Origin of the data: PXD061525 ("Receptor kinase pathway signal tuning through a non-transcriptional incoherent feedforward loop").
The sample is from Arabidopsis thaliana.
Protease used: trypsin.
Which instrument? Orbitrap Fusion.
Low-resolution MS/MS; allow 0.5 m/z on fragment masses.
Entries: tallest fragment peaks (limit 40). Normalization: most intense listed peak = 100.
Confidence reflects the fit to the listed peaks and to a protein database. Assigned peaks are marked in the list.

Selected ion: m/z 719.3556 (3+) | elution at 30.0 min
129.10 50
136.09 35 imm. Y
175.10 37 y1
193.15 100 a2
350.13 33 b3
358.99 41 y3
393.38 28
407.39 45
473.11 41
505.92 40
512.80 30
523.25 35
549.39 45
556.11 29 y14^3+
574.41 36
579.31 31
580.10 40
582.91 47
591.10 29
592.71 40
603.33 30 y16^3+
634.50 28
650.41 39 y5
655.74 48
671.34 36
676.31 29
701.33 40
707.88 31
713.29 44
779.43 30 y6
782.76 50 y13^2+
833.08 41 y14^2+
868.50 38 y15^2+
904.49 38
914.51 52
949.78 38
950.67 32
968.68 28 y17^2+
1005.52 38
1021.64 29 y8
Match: GYEAATGKIDEELEYKSPR - 99%
Modifications: none | Error: +0.8 ppm | Matched intensity: 36% | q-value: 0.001 | Stretches of unproven order: G1-Y2, G7-E11, E12-L13, Y15-K16, S17-P18